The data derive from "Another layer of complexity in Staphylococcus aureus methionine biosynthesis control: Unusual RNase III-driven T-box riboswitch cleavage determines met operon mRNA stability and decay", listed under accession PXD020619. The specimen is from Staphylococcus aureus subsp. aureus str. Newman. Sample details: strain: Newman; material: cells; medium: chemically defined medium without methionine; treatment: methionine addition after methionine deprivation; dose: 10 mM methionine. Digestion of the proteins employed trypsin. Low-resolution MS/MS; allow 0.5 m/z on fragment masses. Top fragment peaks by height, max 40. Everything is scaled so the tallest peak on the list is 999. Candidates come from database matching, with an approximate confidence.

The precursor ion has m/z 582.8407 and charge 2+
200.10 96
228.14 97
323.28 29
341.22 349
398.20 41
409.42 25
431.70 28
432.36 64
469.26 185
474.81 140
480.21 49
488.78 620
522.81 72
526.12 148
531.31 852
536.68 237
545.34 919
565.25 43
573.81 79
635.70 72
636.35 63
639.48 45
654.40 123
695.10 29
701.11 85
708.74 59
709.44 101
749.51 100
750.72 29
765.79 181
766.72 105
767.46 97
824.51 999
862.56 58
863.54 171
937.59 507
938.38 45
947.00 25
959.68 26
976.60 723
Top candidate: NLIGLQSHLLG (99%)
Modifications: none
Molecular formula: C52H89N15O15
Calculated monoisotopic mass: 1163.6663 Da
Precursor error: +0.5 ppm
Intensity explained: 72%
Cleavages seen: 9 of 10
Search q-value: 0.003
Protein: 5-methyltetrahydrofolate-homocysteine methyltransferase (metH, A0A0H3KAS5)
Protein positions: 392-402
Peptide ends: one end was not made by the enzyme
Order taken from the database: S7-H8
Explained peaks:
ion	m/z
y_8	824.51
b_10++	545.34
b_9	976.60
b_9++	488.78
y_9	937.59
b_3	341.22
y_9++	469.26
b_8	863.54
y_10++	526.12
y_6	654.40
b_7-NH3	709.44
y_7-H2O	749.51
b_2	228.14
y_7	767.46
a_2	200.10
parent-H2O++	573.81
b_8++	432.36
y_6-H2O	636.35
b_6	639.48
b_4	398.20
b_3-H2O	323.28
b_9-NH3	959.68